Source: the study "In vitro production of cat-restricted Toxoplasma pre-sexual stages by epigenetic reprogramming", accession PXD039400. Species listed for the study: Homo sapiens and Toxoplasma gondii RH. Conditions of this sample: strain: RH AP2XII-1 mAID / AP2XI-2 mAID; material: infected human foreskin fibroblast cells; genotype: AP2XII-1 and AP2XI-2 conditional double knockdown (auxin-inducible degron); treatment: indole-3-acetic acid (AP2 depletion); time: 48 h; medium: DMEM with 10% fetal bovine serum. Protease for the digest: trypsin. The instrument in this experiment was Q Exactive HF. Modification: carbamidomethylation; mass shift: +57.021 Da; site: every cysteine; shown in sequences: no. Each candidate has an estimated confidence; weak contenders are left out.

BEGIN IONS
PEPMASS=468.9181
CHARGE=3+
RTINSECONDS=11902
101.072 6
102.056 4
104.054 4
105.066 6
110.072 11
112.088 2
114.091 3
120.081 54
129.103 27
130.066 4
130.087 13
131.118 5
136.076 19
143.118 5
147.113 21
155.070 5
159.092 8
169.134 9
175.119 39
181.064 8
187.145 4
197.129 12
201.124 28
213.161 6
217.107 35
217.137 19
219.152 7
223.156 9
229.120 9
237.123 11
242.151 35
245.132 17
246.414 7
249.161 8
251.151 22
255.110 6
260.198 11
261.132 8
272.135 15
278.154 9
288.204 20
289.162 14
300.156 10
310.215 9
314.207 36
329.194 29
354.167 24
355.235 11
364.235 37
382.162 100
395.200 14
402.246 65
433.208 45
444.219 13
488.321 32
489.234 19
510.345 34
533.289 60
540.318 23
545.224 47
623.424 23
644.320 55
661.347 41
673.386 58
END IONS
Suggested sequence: TVLMLADQMLNR, probability 0.99
Modified residues: none | Formula: C59H105N17O18S2 | Matched intensity: 29% | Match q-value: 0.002 | From protein: Casein kinase I (Q6QNM1) | Residues: 104-115 | Organism: Toxoplasma gondii | Order not shown by the fragments: T1-V2, M4-D7
Peaks accounted for:
101.07 → Imm-Q
104.05 → Imm-M
112.09 → Imm-R-NH3
175.12 → y1
201.12 → b2
272.14 → y2-NH3
289.16 → y2
300.16 → internal LAD
314.21 → b3
402.25 → y3
533.29 → y4
540.32 → b5-H2O
644.32 → y5-NH3
661.35 → y5